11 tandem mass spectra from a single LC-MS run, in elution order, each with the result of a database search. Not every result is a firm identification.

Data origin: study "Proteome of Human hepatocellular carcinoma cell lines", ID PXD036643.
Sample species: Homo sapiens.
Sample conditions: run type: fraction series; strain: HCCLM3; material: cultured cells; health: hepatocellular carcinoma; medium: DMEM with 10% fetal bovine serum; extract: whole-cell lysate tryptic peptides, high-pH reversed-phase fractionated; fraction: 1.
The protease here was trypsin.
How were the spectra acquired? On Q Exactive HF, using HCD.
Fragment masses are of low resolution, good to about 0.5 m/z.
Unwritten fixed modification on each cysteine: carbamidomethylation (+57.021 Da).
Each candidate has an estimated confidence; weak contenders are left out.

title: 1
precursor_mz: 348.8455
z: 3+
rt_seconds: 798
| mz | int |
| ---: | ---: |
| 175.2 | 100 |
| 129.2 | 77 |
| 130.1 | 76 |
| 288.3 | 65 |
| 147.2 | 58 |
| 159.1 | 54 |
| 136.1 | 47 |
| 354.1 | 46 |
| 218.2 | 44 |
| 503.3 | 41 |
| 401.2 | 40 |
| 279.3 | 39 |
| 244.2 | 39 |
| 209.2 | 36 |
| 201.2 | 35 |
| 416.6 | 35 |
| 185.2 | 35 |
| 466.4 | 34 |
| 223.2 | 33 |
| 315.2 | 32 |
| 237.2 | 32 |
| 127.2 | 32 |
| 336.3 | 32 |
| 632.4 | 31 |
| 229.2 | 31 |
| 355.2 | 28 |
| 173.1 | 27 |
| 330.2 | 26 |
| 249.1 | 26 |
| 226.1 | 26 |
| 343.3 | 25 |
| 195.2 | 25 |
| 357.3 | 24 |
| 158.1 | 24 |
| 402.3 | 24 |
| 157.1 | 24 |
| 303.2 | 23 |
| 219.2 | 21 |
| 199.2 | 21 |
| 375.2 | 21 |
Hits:
#1 AGDLLEDSPK (outside chance, 35%)
#2 QLSHM(ox)GSIR (outside chance, 20%)
#3 QDLPSLDEK (outside chance, 20%)
Annotated peaks for the leading candidate:
129.2 → b2 or y1-H2O
288.3 → y5^2
147.2 → y1
401.2 → y7^2 or b8^2
244.2 → y2 or b3
226.1 → b3-H2O or y2-H2O
343.3 → prec-H2O^3
357.3 → b4

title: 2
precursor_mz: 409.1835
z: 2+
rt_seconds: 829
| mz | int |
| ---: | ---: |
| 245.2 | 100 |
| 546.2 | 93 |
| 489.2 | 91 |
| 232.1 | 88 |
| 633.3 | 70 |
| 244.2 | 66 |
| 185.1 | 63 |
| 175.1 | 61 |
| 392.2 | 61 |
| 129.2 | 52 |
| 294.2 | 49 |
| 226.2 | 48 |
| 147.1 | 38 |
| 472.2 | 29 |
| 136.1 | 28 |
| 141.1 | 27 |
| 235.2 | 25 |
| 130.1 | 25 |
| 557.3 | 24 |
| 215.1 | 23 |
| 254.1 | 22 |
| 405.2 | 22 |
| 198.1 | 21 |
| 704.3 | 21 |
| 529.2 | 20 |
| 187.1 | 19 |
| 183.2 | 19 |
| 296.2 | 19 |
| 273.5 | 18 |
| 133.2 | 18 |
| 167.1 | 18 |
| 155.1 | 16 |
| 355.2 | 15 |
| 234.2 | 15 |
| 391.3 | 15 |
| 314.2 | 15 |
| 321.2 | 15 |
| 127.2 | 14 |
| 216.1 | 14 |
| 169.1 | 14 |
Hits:
#1 (ac)-AASGPGCR (secure, 99%)
Annotated peaks:
245.2 → y4^2
546.2 → y5
489.2 → y4
633.3 → y6
244.2 → a3
185.1 → b2
175.1 → y1
392.2 → y3
472.2 → y4-NH3
254.1 → b3-H2O
704.3 → y7
529.2 → y5-NH3
167.1 → b2-H2O

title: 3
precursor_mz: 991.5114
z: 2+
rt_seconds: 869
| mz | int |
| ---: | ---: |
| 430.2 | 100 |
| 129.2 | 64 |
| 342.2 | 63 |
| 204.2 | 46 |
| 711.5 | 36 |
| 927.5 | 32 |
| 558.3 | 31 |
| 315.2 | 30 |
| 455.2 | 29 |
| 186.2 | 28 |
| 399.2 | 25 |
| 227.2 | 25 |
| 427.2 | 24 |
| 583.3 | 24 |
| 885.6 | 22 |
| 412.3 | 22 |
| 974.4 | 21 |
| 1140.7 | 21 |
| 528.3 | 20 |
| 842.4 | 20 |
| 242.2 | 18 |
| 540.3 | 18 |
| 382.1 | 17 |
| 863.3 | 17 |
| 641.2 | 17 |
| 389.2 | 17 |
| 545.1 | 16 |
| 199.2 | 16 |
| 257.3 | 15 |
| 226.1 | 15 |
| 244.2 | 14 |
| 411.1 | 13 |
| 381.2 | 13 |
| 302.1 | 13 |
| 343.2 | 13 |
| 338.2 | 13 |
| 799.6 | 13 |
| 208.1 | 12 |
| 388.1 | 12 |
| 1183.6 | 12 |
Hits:
#1 VGKNEQGEPEDLKKPEGK (probable, 90%)
Annotated peaks:
430.2 → y4
129.2 → a2
204.2 → y2
558.3 → y5
315.2 → y3-H2O
186.2 → y2-H2O
399.2 → b4
412.3 → y4-H2O
1140.7 → y10
528.3 → b5
842.4 → b8
540.3 → y5-H2O
382.1 → b4-NH3
257.3 → a3
381.2 → b4-H2O
799.6 → y7
1183.6 → b11

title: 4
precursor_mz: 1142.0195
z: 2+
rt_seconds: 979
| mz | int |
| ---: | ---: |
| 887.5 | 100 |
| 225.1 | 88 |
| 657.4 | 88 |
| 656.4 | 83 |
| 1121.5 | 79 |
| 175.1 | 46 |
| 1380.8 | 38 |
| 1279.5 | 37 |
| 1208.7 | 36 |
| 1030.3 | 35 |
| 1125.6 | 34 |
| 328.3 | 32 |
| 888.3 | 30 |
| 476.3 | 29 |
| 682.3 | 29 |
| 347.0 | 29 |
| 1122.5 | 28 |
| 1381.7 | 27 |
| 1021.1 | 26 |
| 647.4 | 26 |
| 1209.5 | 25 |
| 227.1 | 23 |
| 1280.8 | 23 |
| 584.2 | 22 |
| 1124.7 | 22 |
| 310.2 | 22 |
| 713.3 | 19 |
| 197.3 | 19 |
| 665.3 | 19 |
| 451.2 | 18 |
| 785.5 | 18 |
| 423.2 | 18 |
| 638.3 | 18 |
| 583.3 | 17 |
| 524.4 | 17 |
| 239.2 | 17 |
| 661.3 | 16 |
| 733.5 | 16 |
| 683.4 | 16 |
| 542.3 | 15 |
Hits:
#1 SHPETLTHTASPHPGGAEEGDR (secure, 99%)
Annotated peaks:
887.5 → y9
225.1 → b2
1121.5 → y11
175.1 → y1
1380.8 → y14
1279.5 → y13
1208.7 → y12
1030.3 → y20^2
888.3 → y9+i
476.3 → y4
347.0 → y3
1122.5 → y11+i
1381.7 → y14+i
1021.1 → y20-H2O^2
647.4 → b6-H2O
1209.5 → y12+i
197.3 → a2
665.3 → b6
451.2 → b4
423.2 → a4
524.4 → a5
733.5 → y7

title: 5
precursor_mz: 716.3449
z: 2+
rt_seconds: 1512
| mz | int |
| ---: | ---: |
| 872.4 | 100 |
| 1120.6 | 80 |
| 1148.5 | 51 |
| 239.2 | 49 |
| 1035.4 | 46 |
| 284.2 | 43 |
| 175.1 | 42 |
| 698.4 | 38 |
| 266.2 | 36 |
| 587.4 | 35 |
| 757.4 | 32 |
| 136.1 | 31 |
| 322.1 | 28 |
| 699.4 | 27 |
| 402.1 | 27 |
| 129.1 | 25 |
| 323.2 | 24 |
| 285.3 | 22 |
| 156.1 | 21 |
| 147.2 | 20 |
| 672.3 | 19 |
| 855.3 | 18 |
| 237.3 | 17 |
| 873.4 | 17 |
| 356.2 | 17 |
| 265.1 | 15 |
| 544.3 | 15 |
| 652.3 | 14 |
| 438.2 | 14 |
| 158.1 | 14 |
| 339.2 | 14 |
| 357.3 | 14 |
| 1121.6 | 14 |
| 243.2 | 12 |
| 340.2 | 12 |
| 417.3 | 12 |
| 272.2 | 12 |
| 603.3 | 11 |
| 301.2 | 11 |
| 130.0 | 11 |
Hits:
#1 RNLEEDDYLHK (secure, 99%)
Annotated peaks:
872.4 → b7
1148.5 → b9
1035.4 → b8
284.2 → y2
266.2 → y2-H2O
757.4 → b6
136.1 → immonium Y
129.1 → a1 or y1-H2O
147.2 → y1
873.4 → b7+i
356.2 → a3
243.2 → a2

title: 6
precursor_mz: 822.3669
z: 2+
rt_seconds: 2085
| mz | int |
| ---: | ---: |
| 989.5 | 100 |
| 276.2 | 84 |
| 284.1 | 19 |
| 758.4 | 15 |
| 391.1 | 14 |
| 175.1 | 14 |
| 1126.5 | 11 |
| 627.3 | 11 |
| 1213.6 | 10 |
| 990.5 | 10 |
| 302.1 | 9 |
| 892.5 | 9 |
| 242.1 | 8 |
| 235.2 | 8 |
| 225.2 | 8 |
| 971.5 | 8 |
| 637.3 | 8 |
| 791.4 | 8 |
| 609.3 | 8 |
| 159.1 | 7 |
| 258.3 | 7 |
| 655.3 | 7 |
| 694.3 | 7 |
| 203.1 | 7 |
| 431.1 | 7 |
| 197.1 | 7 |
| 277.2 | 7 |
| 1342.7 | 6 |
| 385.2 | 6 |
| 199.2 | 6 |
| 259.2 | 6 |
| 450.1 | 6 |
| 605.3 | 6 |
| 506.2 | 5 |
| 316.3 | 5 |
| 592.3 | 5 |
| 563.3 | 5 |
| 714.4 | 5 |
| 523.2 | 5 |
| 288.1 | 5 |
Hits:
#1 DSVESHPTWVDDTR (secure, 99%)
Annotated peaks:
989.5 → y8
276.2 → y2
284.1 → b3-H2O
391.1 → y3
175.1 → y1 or a2
1126.5 → y9
627.3 → a6
1213.6 → y10
990.5 → y8+i
302.1 → b3
892.5 → y7
971.5 → y8-H2O
637.3 → b6-H2O
791.4 → y6
159.1 → immonium W
258.3 → y2-H2O
655.3 → b6
203.1 → b2
431.1 → b4
1342.7 → y11
605.3 → y5
506.2 → y4

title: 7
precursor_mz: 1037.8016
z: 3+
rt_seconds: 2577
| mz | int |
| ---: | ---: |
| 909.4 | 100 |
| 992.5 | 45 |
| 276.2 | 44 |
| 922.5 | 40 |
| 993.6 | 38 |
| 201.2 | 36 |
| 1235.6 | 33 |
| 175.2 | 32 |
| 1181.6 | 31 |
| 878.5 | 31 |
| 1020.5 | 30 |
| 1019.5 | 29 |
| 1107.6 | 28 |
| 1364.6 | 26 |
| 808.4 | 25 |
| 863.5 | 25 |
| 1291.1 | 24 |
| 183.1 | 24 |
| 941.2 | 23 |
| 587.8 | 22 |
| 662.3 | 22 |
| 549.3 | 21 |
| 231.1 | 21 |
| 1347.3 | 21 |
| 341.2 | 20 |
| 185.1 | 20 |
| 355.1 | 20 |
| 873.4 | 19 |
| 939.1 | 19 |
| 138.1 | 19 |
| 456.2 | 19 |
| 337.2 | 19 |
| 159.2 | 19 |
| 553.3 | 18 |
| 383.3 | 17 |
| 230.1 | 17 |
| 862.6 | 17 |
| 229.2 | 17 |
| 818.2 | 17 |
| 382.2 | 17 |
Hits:
#1 EVGNMTGTTEINSDQGLEKDNSELGSETR (probable, 90%)
Annotated peaks:
992.5 → y9
276.2 → y2
201.2 → a2
1235.6 → y11
175.2 → y1
878.5 → y8
1020.5 → b10
1107.6 → y10
1364.6 → y12
808.4 → y22^3
1291.1 → y24^2
662.3 → y6
549.3 → y5
873.4 → b9-H2O
939.1 → b18^2
229.2 → b2
818.2 → b16^2
382.2 → b4-H2O

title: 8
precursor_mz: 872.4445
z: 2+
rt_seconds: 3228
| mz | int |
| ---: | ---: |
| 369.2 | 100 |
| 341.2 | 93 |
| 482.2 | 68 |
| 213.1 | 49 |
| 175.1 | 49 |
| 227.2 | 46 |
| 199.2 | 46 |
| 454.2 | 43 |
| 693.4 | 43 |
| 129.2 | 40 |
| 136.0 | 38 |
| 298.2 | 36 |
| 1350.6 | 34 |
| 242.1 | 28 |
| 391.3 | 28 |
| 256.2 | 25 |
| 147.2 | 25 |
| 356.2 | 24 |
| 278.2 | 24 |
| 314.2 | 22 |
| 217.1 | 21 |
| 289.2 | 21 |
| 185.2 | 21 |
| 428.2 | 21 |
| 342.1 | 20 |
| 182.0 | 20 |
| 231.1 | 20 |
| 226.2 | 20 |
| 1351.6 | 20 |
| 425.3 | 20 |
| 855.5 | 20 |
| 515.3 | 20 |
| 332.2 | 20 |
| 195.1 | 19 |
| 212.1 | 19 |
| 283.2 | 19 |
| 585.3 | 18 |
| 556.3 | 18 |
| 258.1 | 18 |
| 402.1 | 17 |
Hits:
#1 KCMLDAALATLNTHGK (probable, 90%)
Annotated peaks:
341.2 → y3
129.2 → y1-H2O
147.2 → y1
289.2 → b2
425.3 → y4-NH3
515.3 → b4-H2O
556.3 → y5
402.1 → b3-H2O

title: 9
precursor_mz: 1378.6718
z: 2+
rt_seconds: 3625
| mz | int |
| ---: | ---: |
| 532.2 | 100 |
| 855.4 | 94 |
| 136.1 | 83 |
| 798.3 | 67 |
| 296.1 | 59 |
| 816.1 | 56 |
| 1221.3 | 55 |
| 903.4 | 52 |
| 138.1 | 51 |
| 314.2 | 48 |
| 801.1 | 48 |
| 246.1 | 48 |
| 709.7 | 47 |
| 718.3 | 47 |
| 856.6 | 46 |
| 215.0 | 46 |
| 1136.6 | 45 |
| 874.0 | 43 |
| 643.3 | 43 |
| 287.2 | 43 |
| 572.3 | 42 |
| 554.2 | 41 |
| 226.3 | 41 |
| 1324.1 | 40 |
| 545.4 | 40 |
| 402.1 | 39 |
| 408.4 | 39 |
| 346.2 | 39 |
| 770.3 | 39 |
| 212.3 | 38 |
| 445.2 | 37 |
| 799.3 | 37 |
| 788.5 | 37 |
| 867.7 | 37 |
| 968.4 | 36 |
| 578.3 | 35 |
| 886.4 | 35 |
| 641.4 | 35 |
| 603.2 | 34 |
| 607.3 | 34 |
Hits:
#1 VDVYTTHSPAGTSVQNMLHWSQAVK (probable, 90%)
Annotated peaks:
532.2 → y5
855.4 → y7
136.1 → immonium Y
798.3 → b7-H2O
296.1 → b3-H2O
903.4 → b8
246.1 → y2
718.3 → y6
856.6 → y7+i
215.0 → b2
445.2 → y4
799.3 → b7-H2O+i
968.4 → y8
578.3 → b5

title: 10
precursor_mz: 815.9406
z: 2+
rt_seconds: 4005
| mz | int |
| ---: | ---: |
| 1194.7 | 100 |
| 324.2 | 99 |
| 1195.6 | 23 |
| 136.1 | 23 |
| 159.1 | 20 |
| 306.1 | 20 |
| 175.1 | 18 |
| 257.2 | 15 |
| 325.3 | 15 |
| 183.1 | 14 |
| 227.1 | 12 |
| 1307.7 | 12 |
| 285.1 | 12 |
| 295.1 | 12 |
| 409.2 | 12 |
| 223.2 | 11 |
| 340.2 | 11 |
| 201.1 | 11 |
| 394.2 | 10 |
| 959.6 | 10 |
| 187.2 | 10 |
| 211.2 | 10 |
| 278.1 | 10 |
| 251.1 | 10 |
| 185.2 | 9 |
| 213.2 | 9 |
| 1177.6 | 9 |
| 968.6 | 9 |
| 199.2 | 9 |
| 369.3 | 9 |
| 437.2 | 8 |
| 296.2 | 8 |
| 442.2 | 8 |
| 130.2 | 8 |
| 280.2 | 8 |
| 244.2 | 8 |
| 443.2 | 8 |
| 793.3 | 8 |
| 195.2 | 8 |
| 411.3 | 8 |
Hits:
#1 EGHLPEILSMIHVR (probable, 90%)
Annotated peaks:
1194.7 → y10
324.2 → b3
1195.6 → y10+i
159.1 → a2
306.1 → b3-H2O
175.1 → y1
257.2 → y2-NH3
1307.7 → y11
409.2 → a4
394.2 → y3-NH3
187.2 → b2
1177.6 → y10-NH3
968.6 → y8
437.2 → b4
411.3 → y3

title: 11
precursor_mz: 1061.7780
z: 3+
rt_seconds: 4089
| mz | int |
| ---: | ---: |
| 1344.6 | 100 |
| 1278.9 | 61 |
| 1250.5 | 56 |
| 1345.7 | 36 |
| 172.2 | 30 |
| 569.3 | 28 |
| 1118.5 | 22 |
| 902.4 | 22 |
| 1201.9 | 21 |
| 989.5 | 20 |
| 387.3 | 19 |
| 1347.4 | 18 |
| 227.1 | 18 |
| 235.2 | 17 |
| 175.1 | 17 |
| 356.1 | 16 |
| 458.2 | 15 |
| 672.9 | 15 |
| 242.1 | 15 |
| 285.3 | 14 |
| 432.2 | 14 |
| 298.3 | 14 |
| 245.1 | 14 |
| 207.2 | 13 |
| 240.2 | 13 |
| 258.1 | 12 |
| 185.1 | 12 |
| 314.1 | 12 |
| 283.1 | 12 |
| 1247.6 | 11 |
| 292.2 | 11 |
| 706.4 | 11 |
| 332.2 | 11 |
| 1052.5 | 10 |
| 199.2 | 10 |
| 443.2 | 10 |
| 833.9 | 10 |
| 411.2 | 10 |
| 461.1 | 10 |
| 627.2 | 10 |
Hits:
#1 GNIETSSEDEDDTADLFPEESGFEHAWR (probable, 90%)
Annotated peaks:
1344.6 → y11
1345.7 → y11+i
172.2 → b2
569.3 → y4
1118.5 → y9
902.4 → y7
989.5 → y8
175.1 → y1
672.9 → y11^2
285.3 → b3 or y4^2
432.2 → y3
258.1 → b5^2
1247.6 → y10
1052.5 → y18-H2O^2